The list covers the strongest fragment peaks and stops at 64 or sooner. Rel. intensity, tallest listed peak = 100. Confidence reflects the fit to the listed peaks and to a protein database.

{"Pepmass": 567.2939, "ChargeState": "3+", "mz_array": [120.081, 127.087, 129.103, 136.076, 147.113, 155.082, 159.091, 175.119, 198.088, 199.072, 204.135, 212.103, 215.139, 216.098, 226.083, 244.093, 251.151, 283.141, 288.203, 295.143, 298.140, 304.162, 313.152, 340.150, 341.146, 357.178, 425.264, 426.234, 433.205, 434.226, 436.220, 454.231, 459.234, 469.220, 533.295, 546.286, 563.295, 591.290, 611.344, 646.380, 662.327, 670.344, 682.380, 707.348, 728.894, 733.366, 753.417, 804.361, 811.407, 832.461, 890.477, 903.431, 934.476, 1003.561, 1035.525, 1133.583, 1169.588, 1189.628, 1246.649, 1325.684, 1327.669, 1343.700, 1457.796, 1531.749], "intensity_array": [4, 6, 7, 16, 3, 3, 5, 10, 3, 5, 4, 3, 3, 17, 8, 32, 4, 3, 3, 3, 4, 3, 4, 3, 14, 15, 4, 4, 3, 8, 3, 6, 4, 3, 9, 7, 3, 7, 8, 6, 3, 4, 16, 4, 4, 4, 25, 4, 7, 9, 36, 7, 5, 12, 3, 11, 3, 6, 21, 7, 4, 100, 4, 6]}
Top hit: NELPGGEIHAAWHLR
Probability correct: 0.50
Next best: NELPGGEIHAAWHIR [0.50]
Precursor neutral mass: 1698.860 Da
Marked peaks under the best match:
127.087: internal PG-CO
155.082: internal PG
159.091: Imm-W
175.119: y1
212.103: internal PGG
216.098: a2
226.083: b2-H2O
244.093: b2
251.151: internal IH
288.203: y2
340.150: b3-NH3
341.146: internal PGGE
357.178: b3
425.264: y3
426.234: a4
436.220: b4-H2O
454.231: b4
591.290: internal PGGEIH
611.344: y4
682.380: y5
728.894: y13++
753.417: y6
890.477: y7
1003.561: y8
1189.628: y10
1246.649: y11
1325.684: y12-H2O
1343.700: y12

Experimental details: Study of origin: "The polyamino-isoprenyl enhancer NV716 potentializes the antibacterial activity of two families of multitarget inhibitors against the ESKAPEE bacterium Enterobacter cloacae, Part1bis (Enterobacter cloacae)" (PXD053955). Species sampled: Enterobacter cloacae. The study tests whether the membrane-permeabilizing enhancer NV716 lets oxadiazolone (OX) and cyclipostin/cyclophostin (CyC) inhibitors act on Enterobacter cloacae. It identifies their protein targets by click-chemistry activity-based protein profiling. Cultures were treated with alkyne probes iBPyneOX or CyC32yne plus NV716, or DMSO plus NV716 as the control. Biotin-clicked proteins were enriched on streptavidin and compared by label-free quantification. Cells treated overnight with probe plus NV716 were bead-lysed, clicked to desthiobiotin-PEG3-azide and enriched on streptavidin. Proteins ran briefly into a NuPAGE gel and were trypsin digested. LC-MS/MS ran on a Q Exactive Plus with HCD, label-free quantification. Peptides were generated by digestion with trypsin. Mass spectrometer used: Q Exactive Plus. Fragment peaks have been charge-reduced to 1+ wherever their charge could be determined.